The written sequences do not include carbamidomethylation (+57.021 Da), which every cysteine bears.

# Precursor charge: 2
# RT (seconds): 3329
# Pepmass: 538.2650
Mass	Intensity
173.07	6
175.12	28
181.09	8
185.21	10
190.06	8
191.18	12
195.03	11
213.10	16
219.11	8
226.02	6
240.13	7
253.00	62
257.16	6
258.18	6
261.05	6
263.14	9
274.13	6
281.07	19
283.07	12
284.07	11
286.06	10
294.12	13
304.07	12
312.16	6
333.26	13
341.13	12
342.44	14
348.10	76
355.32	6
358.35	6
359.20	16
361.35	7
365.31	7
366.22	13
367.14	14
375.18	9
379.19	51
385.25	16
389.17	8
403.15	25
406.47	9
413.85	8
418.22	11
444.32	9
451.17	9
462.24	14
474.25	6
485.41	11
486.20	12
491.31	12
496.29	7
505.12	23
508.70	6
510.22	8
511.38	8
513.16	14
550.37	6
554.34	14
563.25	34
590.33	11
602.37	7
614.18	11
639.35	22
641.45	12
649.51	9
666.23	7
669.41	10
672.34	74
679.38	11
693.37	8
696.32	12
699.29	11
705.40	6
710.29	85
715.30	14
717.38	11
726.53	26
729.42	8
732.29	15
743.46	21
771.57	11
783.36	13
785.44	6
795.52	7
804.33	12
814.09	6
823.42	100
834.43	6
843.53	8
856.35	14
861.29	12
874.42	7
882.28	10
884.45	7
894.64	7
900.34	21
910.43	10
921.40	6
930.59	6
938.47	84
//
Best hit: HDLFTEASR [secure]
Modifications: none | Calculated monoisotopic mass: 1074.5094 Da | Precursor mass error: +5.6 ppm | Matched intensity: 34% | Measured neutral mass: 1074.515 Da | Residues the ladder does not order: A7-S8
Interpreted peaks:
* 175.12 = y(1)
* 333.26 = y(3)
* 462.24 = y(4)
* 563.25 = y(5)
* 710.29 = y(6)
* 823.42 = y(7)
* 938.47 = y(8)
* 253.00 = b(2)
* 366.22 = b(3)
* 513.16 = b(4)
* 693.37 = y(6)-17
* 921.40 = y(8)-17
* 348.10 = b(3)-18

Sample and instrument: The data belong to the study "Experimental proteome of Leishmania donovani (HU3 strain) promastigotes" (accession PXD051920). Organism(s): Leishmania donovani. Mid-log promastigotes lysed in SDS/urea buffer; S-Trap trypsin digestion or short-run SDS-PAGE in-gel digestion with trypsin or chymotrypsin; C18 desalting; nanoLC (180 min gradient, C18) on LTQ-Orbitrap Velos Pro, top-20 DDA with dynamic exclusion. enzyme=trypsin. The spectra were recorded on LTQ Orbitrap Velos. Fragment masses are of low resolution, good to about 0.5 m/z.